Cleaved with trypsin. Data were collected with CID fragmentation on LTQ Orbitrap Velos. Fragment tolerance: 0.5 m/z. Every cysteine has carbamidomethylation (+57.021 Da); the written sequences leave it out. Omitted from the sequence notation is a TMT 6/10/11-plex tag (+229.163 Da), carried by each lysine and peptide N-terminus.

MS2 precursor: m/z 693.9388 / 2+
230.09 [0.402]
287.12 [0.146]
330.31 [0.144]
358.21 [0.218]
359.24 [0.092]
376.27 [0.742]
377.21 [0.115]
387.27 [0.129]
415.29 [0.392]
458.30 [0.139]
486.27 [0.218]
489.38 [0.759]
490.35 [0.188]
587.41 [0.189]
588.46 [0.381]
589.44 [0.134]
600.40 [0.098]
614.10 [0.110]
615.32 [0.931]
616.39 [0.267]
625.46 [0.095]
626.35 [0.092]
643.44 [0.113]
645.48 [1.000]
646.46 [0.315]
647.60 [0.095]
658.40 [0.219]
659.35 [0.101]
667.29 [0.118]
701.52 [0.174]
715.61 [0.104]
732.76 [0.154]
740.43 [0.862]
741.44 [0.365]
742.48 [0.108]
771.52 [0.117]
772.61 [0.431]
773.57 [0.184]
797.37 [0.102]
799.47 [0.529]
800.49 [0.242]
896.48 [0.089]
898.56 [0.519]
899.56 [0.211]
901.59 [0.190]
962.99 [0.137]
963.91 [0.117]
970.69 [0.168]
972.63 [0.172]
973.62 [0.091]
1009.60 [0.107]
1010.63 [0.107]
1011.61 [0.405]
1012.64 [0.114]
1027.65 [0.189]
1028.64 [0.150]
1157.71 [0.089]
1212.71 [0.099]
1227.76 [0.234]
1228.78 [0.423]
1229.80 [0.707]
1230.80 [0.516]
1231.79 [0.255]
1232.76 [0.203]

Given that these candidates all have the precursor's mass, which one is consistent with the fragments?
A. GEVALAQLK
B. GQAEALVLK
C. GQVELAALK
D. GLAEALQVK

GQAEALVLK, candidate B.

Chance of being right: 99%
Marked peaks: 287.12: b1 | 358.21: y1-H2O | 376.27: y1 | 377.21: y1 isotope | 387.27: a2 | 415.29: b2 | 458.30: a3 | 486.27: b3 | 489.38: y2 | 490.35: y2 isotope | 588.46: y3 | 589.44: y3 isotope | 615.32: b4 | 616.39: b4 isotope | 658.40: a5 | 701.52: y4 | 771.52: a6 | 772.61: y5 | 773.57: y5 isotope | 799.47: b6 | 800.49: b6 isotope | 898.56: b7 | 899.56: b7 isotope | 901.59: y6 | 972.63: y7 | 973.62: y7 isotope | 1011.61: b8 | 1012.64: b8 isotope